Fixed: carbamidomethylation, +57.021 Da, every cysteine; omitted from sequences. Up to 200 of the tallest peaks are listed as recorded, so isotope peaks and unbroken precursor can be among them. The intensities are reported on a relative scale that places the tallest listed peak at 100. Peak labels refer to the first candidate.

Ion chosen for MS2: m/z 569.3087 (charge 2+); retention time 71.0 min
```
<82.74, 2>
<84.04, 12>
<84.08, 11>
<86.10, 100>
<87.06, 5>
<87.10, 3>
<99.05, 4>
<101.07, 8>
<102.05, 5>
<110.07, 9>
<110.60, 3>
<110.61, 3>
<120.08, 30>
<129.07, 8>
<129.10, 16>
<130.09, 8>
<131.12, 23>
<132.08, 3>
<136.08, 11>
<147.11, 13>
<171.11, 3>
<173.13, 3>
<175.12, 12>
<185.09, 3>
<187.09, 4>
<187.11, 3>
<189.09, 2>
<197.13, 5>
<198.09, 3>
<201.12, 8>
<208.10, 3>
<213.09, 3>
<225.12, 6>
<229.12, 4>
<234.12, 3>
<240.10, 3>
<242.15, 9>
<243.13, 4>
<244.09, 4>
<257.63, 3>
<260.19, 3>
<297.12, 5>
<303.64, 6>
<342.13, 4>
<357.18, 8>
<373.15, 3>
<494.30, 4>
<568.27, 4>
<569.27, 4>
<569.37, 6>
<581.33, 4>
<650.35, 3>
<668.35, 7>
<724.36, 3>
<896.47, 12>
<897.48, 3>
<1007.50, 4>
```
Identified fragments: [(86.10, "Imm-L/I"), (120.08, "Imm-F"), (129.10, "y1-H2O"), (147.11, "y1"), (84.04, "Imm-Q-NH3"), (896.47, "y8"), (84.08, "Imm-K-NH3"), (242.15, "b2"), (130.09, "y1-NH3"), (201.12, "int LS"), (357.18, "b3"), (101.07, "Imm-Q"), (668.35, "y6"), (225.12, "b2-NH3"), (244.09, "int QD"), (581.33, "y5"), (1007.50, "y9-NH3"), (229.12, "int DL"), (494.30, "y4"), (173.13, "int LS-CO"), (87.10, "Imm-L/I 13C"), (897.48, "y8 13C"), (260.19, "y2"), (650.35, "y6-H2O")]
Match: LQDLSSSFLK
Assignment confidence: 99%
Also possible: none
Modifications: none
Formula: C51H84N12O17
Monoisotopic mass: 1136.6077 Da
Share of listed intensity explained: 63%
Cleavages seen: 7 of 9
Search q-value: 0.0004
Taxon: Homo sapiens
Residues the ladder does not order: L1-Q2, S7-F8

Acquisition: Species listed for the study: Caenorhabditis elegans and Homo sapiens. Enzymatic digestion was performed using trypsin. MS2 spectra: HCD, acquired on Q Exactive HF.